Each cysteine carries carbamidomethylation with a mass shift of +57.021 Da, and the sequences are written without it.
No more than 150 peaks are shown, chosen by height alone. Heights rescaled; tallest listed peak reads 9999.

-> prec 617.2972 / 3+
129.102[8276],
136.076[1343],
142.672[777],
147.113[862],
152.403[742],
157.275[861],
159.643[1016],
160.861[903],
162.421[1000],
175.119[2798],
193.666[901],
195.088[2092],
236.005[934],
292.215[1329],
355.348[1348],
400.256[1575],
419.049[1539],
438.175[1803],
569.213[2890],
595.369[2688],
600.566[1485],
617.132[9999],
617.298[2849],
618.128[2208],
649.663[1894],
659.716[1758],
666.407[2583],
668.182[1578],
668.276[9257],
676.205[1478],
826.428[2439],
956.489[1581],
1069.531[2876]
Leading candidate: HGQDMVLNECAGHLLR
Probability correct: 99%
Elemental formula: C76H124N26O24S2; Calculated mass: 1848.8723 Da; Intensity explained: 42%; Bond coverage: 9 of 15; Protein match: Glutathione synthetase (gss, A0A1S3MEJ0); Residues: 437-452; Neutral mass: 1848.870 Da; Order taken from the database: H1-G2, Q3-D4, N8-E9, G12-L15
Marked peaks: y1 = 175.119, b2 = 195.088, b4 = 438.175, b5 = 569.213, y5 = 595.369, p+++ = 617.298, y6 = 666.407, b6 = 668.276, y7 = 826.428, y9 = 1069.531

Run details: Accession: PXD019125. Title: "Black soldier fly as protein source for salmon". Taxon: Salmo salar. The sample: material: skin mucus; time: 7 weeks of feeding. Digestion: trypsin. Instrument: Q Exactive (fragmentation by HCD).